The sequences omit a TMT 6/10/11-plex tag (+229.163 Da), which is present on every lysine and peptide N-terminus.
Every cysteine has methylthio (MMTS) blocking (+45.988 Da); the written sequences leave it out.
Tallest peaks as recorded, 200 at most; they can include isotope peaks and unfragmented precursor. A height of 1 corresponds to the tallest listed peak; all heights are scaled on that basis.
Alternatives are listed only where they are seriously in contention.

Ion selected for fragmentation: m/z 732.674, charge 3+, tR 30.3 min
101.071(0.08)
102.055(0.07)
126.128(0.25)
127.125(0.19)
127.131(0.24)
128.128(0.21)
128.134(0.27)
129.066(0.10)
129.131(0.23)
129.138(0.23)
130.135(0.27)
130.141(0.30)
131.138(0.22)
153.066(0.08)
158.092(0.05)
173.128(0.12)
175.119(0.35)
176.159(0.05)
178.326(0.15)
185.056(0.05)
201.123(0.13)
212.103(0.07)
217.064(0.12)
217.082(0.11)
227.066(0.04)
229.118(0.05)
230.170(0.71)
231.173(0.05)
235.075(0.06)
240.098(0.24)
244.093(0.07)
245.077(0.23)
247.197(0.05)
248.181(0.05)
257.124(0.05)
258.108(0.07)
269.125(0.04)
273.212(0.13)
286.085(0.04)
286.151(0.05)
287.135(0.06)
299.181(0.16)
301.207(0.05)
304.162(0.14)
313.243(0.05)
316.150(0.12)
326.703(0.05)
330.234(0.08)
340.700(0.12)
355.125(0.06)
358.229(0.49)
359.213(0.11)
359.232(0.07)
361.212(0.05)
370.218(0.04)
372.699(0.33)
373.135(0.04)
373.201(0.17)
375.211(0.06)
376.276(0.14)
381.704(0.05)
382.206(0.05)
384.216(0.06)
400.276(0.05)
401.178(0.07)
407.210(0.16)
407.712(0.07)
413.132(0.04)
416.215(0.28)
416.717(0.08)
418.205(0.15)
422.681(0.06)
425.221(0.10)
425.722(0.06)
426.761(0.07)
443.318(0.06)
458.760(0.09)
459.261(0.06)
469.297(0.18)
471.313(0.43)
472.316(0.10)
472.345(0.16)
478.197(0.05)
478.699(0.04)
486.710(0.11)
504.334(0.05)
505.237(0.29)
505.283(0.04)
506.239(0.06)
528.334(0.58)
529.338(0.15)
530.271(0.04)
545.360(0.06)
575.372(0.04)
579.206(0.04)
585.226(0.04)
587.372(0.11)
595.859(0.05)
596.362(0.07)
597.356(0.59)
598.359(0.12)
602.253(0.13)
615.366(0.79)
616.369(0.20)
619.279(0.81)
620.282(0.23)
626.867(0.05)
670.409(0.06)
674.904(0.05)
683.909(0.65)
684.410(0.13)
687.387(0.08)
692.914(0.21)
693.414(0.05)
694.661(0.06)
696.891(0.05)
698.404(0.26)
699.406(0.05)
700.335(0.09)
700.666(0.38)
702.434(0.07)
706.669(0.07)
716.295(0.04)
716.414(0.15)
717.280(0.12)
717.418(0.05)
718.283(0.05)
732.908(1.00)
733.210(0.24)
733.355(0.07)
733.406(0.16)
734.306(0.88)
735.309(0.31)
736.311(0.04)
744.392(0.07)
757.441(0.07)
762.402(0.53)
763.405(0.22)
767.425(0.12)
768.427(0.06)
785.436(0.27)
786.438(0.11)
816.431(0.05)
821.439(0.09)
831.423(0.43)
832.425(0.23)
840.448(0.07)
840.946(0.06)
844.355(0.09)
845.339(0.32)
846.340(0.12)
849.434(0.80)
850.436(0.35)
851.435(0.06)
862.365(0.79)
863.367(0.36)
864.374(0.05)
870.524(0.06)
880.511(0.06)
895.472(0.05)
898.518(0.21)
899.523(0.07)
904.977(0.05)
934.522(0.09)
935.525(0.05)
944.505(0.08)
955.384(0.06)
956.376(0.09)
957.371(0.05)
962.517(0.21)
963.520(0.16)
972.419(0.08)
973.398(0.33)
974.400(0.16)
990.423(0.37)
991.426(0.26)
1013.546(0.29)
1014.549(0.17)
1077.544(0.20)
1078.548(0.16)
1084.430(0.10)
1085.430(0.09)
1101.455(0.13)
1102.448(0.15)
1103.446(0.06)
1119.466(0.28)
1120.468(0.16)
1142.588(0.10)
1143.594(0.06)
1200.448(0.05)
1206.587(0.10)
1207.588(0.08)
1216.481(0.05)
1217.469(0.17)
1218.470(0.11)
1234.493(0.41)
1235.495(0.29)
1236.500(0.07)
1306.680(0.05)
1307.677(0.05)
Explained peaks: 101.071 (immonium Q); 102.055 (immonium E); 126.128 (reporter ion); 127.125 (reporter ion); 127.131 (reporter ion); 128.128 (reporter ion); 128.134 (reporter ion); 129.131 (reporter ion); 129.138 (reporter ion); 130.135 (reporter ion); 130.141 (reporter ion); 131.138 (reporter ion); 158.092 (y1-NH3); 173.128 (internal-SL-CO); 175.119 (y1); 201.123 (internal-SL); 217.064 (internal-SM[Oxidation]-H2O); 217.082 (internal-DE-CO); 227.066 (internal-DE-H2O); 229.118 (internal-LD); 230.170 (cleaved tag); 231.173 (cleaved tag isotope); 235.075 (internal-SM[Oxidation]); 240.098 (internal-EQ-H2O); 244.093 (internal-QD); 245.077 (internal-DE); 257.124 (internal-QQ); 258.108 (internal-EQ); 286.151 (y2-H2O); 287.135 (y2-NH3); 304.162 (y2); 316.150 (internal-SLD); 330.234 (a1); 355.125 (internal-DEQ-H2O); 358.229 (b1); 359.232 (b1 isotope); 373.135 (internal-DEQ); 401.178 (y3-NH3); 418.205 (y3); 422.681 (y7-H2O 2+); 443.318 (a2); 471.313 (b2); 472.316 (b2 isotope); 486.710 (y8-H2O 2+); 505.237 (y4); 506.239 (y4 isotope); 528.334 (b3); 529.338 (b3 isotope); 587.372 (a4); 597.356 (b4-H2O); 598.359 (b4-H2O isotope); 602.253 (y5-NH3); 615.366 (b4); 616.369 (b4 isotope); 619.279 (y5); 620.282 (y5 isotope); 698.404 (b5-CH4SO); 699.406 (b5-CH4SO isotope); 716.295 (y6-H2O); 717.280 (y6-NH3); 718.283 (y6-NH3 isotope); 734.306 (y6); 735.309 (y6 isotope); 736.311 (y6 2nd isotope); 744.392 (b5-H2O); 762.402 (b5); 763.405 (b5 isotope); 785.436 (b6-CH4SO); 786.438 (b6-CH4SO isotope); 821.439 (a6); 831.423 (b6-H2O); 832.425 (b6-H2O isotope); 844.355 (y7-H2O); 845.339 (y7-NH3); 846.340 (y7-NH3 isotope); 849.434 (b6); 850.436 (b6 isotope); 851.435 (b6 2nd isotope); 862.365 (y7); 863.367 (y7 isotope); 864.374 (y7 2nd isotope); 898.518 (b7-CH4SO); 899.523 (b7-CH4SO isotope); 934.522 (a7); 935.525 (a7 isotope); 944.505 (b7-H2O); 962.517 (b7); 963.520 (b7 isotope); 972.419 (y8-H2O); 973.398 (y8-NH3); 974.400 (y8-NH3 isotope); 990.423 (y8); 991.426 (y8 isotope); 1013.546 (b8-CH4SO); 1014.549 (b8-CH4SO isotope); 1077.544 (b8); 1078.548 (b8 isotope); 1101.455 (y9-H2O); 1102.448 (y9-NH3); 1103.446 (y9-NH3 isotope); 1119.466 (y9); 1120.468 (y9 isotope); 1142.588 (b9-CH4SO); 1143.594 (b9-CH4SO isotope); 1206.587 (b9); 1207.588 (b9 isotope); 1216.481 (y10-H2O); 1217.469 (y10-NH3); 1218.470 (y10-NH3 isotope); 1234.493 (y10); 1235.495 (y10 isotope); 1236.500 (y10 2nd isotope)
Best match: QLGSM[Oxidation]SLDEQQDNSNER - secure, 99%
PTMs: oxidation on M5 | Chemical formula: C83[13C]4H143N26[15N]O37S | Bonds covered: 16 of 16

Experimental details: Sampled organism(s): Mus musculus. Sample details: strain: C57BL/6J; material: quadriceps muscle; extract: TiO2 phosphopeptide enrichment (acetyl-lysine flow-through); sex: male; mixed groups: young, aged, aged + Corylin, pooled reference. The peptides come from proteins digested with trypsin. Source instrument: Orbitrap Fusion Lumos.